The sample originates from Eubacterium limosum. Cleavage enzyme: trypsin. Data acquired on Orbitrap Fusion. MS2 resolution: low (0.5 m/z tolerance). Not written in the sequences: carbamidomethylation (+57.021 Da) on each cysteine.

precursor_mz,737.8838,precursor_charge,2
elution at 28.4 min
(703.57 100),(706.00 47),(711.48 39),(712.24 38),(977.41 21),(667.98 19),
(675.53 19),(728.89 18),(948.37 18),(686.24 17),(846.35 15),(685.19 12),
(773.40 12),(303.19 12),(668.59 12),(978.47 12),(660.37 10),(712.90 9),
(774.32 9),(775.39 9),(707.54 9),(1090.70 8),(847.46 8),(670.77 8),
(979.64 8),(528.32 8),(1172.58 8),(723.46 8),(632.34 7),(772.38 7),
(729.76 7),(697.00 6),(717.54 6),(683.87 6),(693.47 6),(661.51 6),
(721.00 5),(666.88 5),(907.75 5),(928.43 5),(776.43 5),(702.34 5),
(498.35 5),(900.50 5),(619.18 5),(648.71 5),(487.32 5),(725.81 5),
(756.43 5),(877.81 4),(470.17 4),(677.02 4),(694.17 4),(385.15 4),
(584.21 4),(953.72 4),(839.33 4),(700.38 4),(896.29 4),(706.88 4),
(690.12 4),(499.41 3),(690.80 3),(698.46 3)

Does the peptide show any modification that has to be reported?
Negative.

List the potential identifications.
AAELIMADIEDKR
Assignment confidence: 99%
Lower-ranked matches: none in contention

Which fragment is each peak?
303.19 -> y2 | 385.15 -> b4 | 498.35 -> b5 | 660.37 -> y5 | 666.88 -> y11^2 | 700.38 -> b7 | 702.34 -> y12^2 | 728.89 -> precursor-H2O^2 | 775.39 -> y6 | 776.43 -> y6+i | 846.35 -> y7 | 847.46 -> y7+i | 900.50 -> a9 | 928.43 -> b9 | 977.41 -> y8 | 978.47 -> y8+i | 1090.70 -> y9 | 1172.58 -> b11

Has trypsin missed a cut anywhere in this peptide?
Number missed: 1, directly after K12.

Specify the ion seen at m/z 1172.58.
The ion b11 gives the peak at m/z 1172.58; it corresponds to the first 11 residues (AAELIMADIED), charge 1+.

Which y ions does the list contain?
y2, y5, y6, y7, y8, y9, y11 and y12.